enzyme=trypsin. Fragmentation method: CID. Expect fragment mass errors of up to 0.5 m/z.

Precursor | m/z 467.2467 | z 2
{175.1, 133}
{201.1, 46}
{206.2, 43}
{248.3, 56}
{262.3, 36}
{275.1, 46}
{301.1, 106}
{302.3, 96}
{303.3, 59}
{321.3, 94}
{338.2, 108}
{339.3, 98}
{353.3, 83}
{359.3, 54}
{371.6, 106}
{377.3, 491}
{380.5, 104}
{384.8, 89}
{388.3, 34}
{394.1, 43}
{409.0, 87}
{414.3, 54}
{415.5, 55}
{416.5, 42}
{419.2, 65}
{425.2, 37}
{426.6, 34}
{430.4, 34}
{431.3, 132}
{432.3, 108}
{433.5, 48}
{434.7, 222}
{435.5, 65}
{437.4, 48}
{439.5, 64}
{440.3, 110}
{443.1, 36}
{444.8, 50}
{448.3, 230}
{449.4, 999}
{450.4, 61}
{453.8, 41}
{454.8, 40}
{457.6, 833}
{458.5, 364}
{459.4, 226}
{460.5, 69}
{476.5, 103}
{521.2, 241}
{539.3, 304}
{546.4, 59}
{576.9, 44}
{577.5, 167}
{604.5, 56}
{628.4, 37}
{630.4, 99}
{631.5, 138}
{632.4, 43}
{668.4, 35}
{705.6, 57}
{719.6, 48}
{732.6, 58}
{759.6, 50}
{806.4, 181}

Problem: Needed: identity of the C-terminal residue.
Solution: Lysine (K)

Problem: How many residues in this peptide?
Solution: 8 residues in total.

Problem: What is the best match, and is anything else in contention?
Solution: EVQTVETK (98%)

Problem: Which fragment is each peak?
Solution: a(2) at 201.1 | y(2) at 248.3 | y(6)++ at 353.3 | y(3)-H2O at 359.3 | y(3) at 377.3 | b(4)-H2O at 440.3 | y(4) at 476.5 | y(5) at 577.5 | y(6) at 705.6

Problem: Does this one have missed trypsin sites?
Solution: No site was missed.